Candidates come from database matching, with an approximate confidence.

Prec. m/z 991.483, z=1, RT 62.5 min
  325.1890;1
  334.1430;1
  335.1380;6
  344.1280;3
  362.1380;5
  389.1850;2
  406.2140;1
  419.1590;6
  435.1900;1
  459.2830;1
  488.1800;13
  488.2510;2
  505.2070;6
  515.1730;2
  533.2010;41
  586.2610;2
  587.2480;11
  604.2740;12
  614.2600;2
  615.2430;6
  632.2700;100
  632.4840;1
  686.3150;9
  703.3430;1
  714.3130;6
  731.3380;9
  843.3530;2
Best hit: [Gln->pyro-Glu]-QSYGNVVEL (very strong)
Theoretical neutral mass: 990.4658 Da | Intensity explained: 81% | Bond coverage: 5 of 8 | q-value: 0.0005 | Neutral mass: 990.476 Da
Assignments:
  325.1890;1 ?
  334.1430;1 a3
  335.1380;6 int(YGN)
  344.1280;3 ?
  362.1380;5 b3
  389.1850;2 ?
  406.2140;1 ?
  419.1590;6 b4
  435.1900;1 ?
  459.2830;1 y4
  488.1800;13 ?
  488.2510;2 ?
  505.2070;6 a5
  515.1730;2 ?
  533.2010;41 b5
  586.2610;2 ?
  587.2480;11 ?
  604.2740;12 a6
  614.2600;2 b6-H2O
  615.2430;6 b6-NH3
  632.2700;100 b6
  632.4840;1 ?
  686.3150;9 ?
  703.3430;1 a7
  714.3130;6 b7-NH3
  731.3380;9 b7
  843.3530;2 b8-NH3

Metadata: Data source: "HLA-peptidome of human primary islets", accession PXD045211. Taxon: Homo sapiens. Islets lysed by bead beating in IGEPAL buffer; HLA-I complexes immunoprecipitated with W6/32 beads, peptides acid-eluted, 5 kDa filtered, C18 cleaned; nanoElute Aurora C18 60 min gradient on timsTOF SCP, DDA-PASEF. These are peptides measured without any protease digest. Spectra from timsTOF SCP.